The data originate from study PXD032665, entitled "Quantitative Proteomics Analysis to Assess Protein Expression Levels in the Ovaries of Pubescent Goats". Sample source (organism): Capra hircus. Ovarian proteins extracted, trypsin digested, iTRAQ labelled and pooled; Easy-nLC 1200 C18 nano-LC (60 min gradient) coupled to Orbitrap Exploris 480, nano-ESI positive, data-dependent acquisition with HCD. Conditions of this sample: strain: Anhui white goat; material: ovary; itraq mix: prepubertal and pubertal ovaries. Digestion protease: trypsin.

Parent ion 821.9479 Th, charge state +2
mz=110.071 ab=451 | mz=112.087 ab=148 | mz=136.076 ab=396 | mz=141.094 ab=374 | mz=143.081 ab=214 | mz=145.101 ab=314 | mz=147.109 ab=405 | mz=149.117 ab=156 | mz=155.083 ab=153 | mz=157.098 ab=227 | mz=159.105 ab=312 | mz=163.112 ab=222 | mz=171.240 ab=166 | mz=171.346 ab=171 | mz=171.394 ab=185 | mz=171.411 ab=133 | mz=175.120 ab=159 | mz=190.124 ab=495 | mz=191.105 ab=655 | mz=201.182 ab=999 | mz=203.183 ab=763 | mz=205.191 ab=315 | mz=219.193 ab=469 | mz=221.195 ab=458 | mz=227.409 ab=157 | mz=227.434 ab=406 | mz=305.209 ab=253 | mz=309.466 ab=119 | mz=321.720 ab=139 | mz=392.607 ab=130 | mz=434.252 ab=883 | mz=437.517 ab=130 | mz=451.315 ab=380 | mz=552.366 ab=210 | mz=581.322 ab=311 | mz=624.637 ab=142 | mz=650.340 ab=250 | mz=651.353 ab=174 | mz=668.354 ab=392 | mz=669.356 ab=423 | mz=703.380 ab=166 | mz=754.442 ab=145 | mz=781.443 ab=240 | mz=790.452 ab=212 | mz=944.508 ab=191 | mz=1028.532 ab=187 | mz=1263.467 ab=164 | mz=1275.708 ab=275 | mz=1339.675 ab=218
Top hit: [+304.2054]-EFSIYM[+15.9949]TK[+304.2054]
Estimated probability: 99%
Precursor error: -5.2 ppm
Share of listed intensity explained: 22%
Bonds covered: 7 of 7
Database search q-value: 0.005
Residues whose order the peaks leave open: none
Labelled peaks: 136.076 (imm(Y)); 434.252 (b1); 451.315 (y1); 552.366 (y2); 581.322 (b2); 650.340 (b3-H2O); 668.354 (b3); 781.443 (b4); 944.508 (b5)